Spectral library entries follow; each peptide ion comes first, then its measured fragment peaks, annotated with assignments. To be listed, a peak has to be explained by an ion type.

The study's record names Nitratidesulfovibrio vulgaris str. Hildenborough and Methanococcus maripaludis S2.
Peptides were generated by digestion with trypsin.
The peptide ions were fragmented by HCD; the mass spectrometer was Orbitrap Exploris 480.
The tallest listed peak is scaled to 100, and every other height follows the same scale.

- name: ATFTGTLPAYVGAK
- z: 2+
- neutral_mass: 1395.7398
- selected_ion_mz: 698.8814
# mz	Height	Ion
120.081	82	imm F
129.103	16	y1-18
136.076	29	imm Y
145.098	11	a2
147.113	8	y1
155.082	8	b2-18
173.093	14	b2
201.124	13	y2-17
221.129	19	int TF-28
231.114	5	int TF-18
249.125	16	int TF
275.173	15	y3
302.151	22	b3-18
332.162	12	int PAY
374.242	13	y4
431.231	6	int PAYV
537.306	10	y5
559.289	6	int PAYVGA
561.268	6	b6-18
705.397	100	y7
818.482	20	y8
919.530	16	y9
958.542	7	y10-18
976.552	48	y10
1059.589	6	y11-18
1077.600	33	y11
1224.673	6	y12
Estimated probability: 99%

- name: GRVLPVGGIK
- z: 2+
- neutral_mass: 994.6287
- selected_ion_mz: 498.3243
# mz	Height	Ion
129.103	100	y1-18
130.087	39	y1-17
147.113	75	y1
242.189	7	y2-18
260.199	8	y2
340.216	9	b7^2+
368.730	9	b8^2+
374.243	17	y4
426.284	12	b4
570.364	19	y6
594.417	9	a6
622.411	14	b6
679.434	12	b7
683.450	7	y7
708.457	8	a8
736.451	93	b8
782.520	7	y8
821.542	66	a9
849.532	44	b9
Estimated probability: 99%